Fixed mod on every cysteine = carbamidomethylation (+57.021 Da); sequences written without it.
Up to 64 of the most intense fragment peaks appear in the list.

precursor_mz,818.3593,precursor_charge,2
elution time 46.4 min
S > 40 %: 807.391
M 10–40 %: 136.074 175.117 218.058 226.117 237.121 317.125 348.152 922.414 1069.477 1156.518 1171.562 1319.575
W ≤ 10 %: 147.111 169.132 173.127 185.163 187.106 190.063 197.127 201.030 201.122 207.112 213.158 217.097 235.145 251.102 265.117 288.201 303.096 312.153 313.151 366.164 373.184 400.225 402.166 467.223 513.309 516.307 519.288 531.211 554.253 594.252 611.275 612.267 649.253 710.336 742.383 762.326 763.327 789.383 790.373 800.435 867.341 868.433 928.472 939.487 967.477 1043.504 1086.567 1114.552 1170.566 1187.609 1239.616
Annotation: 175.117 -> y1+ | 467.223 -> y3+ | 554.253 -> y4+ | 611.275 -> y5+ | 710.336 -> y6+ | 807.391 -> y7+ | 922.414 -> y8+ | 1069.477 -> y9+ | 1156.518 -> y10+ | 1319.575 -> y11+ | 218.058 -> b2+ | 317.125 -> b3+ | 594.252 -> y5-NH3+ | 789.383 -> y7-H2O+ | 790.373 -> y7-NH3+ | 190.063 -> a2+ | 169.132 -> internal PV-CO | 197.127 -> internal PV | 251.102 -> internal YS | 312.153 -> internal DPV | 136.074 -> Imm-Y
Best candidate: GCVYSFDPVGSYER - confident
Modified residues: only the fixed ones; Formula: C72H102N18O24S; Theoretical neutral mass: 1634.7035 Da; Precursor mass error: +0.3 ppm; Share of listed intensity explained: 53%; Backbone bonds with an ion: 11 of 13; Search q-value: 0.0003; Measured neutral mass: 1634.704 Da; Order not shown by the fragments: G1-C2, Y12-E13

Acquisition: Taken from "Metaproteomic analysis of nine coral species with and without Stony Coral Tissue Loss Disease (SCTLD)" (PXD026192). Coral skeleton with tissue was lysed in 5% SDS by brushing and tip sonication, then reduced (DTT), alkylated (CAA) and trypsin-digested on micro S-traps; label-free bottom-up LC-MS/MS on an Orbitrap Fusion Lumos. Protease: trypsin. The mass spectrometer was Orbitrap Fusion Lumos.